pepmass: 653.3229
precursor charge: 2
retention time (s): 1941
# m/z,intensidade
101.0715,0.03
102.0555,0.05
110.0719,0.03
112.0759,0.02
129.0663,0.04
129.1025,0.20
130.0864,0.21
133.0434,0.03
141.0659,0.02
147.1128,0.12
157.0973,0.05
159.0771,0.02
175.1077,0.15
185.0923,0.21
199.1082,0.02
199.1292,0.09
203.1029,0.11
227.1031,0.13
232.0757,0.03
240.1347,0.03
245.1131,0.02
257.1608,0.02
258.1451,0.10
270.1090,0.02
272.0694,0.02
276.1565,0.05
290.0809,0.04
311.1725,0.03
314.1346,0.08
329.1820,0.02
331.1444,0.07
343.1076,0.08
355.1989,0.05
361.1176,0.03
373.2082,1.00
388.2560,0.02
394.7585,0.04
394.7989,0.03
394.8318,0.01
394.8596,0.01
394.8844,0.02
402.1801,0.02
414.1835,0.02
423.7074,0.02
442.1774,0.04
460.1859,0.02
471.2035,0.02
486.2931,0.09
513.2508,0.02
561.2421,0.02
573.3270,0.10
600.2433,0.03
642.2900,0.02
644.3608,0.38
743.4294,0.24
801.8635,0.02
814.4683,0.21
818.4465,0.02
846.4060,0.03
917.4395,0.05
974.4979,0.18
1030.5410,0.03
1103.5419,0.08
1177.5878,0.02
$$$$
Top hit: TTEC[Carbamidomethyl]AVASIPEK - near certain, 99%
Modified residues: carbamidomethylation on C4
Calculated monoisotopic mass: 1304.6282 Da
Precursor mass error: +2.3 ppm
Intensity explained: 83%
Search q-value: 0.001
Source protein: Chaperonin GroEL (groL, A0A0B7GQ81)
Order taken from the database: none
Interpreted peaks: y1 (147.11), y2 (276.16), y3 (373.21), y4 (486.29), y5 (573.33), y6 (644.36), y7 (743.43), y8 (814.47), y9 (974.50), y10 (1103.54), b2 (203.10), y1-18 (129.10), y1-17 (130.09), y2-18 (258.15), y3-18 (355.20), b2-18 (185.09), b3-18 (314.13), a2 (175.11), int. AS-18 (141.07), int. AS (159.08), int. PE-28 (199.11), int. PE (227.10), int. C[Carbamidomethyl]A (232.08), int. EC[Carbamidomethyl]-18 (272.07), int. EC[Carbamidomethyl] (290.08), int. AVAS (329.18), int. C[Carbamidomethyl]AV (331.14), int. EC[Carbamidomethyl]A-18 (343.11), int. EC[Carbamidomethyl]A (361.12), int. C[Carbamidomethyl]AVA (402.18), int. EC[Carbamidomethyl]AV (460.19), E immonium (102.06), C(cam) immonium (133.04)

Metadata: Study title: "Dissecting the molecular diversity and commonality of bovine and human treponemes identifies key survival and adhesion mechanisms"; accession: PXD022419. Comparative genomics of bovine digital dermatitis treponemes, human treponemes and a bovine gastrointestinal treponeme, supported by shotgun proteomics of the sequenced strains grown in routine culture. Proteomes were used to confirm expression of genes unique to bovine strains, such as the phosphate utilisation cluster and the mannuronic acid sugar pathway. Conditions of this sample: organism: Treponema phagedenis; material: cell pellet. Digestion was done with trypsin. Instrument of acquisition: Q Exactive.